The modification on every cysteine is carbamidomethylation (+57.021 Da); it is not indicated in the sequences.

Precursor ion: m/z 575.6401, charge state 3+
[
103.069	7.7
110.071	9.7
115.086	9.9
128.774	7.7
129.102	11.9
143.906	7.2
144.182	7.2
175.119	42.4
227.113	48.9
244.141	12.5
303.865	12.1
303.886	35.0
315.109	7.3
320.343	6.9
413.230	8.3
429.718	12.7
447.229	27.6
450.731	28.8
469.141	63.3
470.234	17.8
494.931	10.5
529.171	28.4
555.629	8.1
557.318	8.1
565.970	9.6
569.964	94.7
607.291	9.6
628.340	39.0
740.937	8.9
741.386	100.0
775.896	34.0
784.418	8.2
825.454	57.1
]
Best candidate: SRPEHHRPEAKPQR - high, 90%
Modified residues: none; Theoretical neutral mass: 1723.8979 Da; Error: +0.3 ppm; Matched intensity: 63%; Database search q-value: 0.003; Protein match: Nutritionally-regulated adipose and cardiac enriched protein homolog (NRAC, Q8N912); Position in protein: 51-64; Species: Homo sapiens; Precursor neutral mass: 1723.898 Da; Order not fixed by the main ion series: S1-R2, P3-E4, H6-R7, P8-Q13
Fragment ions: 110.07 = Imm-H, 175.12 = y1, 227.11 = b2-NH3, 244.14 = b2, 413.23 = y7++, 450.73 = b7++, 470.23 = b4, 569.96 = precursor-NH3+++, 607.29 = b5, 628.34 = y10++, 741.39 = y12++, 775.90 = b13++, 825.45 = y7

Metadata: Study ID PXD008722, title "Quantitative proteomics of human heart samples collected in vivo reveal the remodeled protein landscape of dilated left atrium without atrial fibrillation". The specimen is from Homo sapiens. Sample details: material: right atrium biopsy; clinical group: mitral valve regurgitation; fraction: 12. Proteins were proteolysed with trypsin. Fragmentation was carried out by HCD, with Q Exactive as the instrument.